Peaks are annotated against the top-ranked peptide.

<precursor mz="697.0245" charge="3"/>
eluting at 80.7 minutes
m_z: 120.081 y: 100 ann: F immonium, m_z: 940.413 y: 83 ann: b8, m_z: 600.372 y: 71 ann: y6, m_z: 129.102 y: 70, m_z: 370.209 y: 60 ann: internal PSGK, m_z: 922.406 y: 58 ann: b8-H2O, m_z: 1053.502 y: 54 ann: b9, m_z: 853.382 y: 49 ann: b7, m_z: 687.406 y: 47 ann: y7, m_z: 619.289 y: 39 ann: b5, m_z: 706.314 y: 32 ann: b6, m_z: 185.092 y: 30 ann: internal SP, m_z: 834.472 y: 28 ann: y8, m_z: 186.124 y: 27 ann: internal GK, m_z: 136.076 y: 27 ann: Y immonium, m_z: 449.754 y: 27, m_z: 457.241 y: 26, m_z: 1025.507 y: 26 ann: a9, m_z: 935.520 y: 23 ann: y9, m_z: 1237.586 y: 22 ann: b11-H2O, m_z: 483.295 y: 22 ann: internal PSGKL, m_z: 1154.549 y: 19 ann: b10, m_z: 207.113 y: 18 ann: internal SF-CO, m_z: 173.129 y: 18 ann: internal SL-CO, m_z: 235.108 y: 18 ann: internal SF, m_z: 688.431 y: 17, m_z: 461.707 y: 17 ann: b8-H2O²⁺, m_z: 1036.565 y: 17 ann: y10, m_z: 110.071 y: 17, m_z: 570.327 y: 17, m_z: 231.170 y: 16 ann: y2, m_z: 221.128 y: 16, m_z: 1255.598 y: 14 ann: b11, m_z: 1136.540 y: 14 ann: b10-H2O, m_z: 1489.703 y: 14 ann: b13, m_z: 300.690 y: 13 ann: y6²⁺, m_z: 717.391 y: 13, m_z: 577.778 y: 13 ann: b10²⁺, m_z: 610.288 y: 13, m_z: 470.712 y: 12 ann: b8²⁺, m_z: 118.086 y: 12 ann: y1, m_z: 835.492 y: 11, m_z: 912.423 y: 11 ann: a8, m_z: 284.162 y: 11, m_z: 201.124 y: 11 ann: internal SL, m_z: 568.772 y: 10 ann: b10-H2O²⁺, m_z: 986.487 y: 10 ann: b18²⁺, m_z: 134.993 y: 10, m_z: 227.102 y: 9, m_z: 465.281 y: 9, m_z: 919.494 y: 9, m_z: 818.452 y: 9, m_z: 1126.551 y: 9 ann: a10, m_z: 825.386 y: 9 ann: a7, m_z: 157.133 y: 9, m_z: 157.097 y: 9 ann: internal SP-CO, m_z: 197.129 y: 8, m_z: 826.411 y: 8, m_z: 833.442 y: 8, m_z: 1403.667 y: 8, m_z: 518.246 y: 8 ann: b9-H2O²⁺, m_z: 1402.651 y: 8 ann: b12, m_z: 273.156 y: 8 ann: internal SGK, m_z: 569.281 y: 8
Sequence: [+42.0106]-AERGYSFSLTTFSPSGKLV (prob. 99%)
Mods: acetylation on the N-terminus; Chemical formula: C95H145N23O30; Precursor error: -0.5 ppm; Share of listed intensity explained: 77%; Bond coverage: 11 of 18; Source protein: Proteasome subunit alpha type-2 (PSMA2, P25787); Observed mass: 2088.052 Da

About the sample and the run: The study's record names Escherichia coli and Homo sapiens. The sample: strain: A549; material: cells. The analysis was done without digesting the sample with a protease. Note that the data were acquired on Orbitrap Exploris 480 with HCD fragmentation.